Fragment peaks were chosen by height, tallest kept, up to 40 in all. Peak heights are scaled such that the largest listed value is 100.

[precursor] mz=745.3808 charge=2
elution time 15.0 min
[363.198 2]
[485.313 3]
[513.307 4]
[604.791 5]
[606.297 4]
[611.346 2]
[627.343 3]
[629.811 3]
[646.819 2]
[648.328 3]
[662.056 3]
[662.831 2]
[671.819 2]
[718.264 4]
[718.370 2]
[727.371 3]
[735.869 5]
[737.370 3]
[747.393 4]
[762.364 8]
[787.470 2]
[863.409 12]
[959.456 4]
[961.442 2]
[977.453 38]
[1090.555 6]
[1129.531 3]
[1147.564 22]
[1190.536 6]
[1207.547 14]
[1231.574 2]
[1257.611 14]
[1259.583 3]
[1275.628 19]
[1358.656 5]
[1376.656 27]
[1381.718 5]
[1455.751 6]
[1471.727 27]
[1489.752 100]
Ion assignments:
ion	m/z
precursor	1489.75
y9	977.45
y13	1376.66
y11	1147.56
y12	1275.63
y12-H2O	1257.61
y8	863.41
y7	762.36
y10	1090.56
y13-H2O	1358.66
y9-H2O	959.46
b5	513.31
y12-NH3++	629.81
y6	648.33
b6	627.34
a5	485.31
y11-H2O	1129.53
Candidates, best first:
- ITQGLNTNDSADLK: 99%
Mods: none
Molecular formula: C61H104N18O25
Mass error: +3.4 ppm
Neutral mass: 1488.747 Da
Order not fixed by the main ion series: D9-K14

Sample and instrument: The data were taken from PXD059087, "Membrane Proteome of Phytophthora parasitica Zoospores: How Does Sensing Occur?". Sample species: Phytophthora nicotianae. The protein sample was treated with trypsin for digestion. Instrument | timsTOF Pro.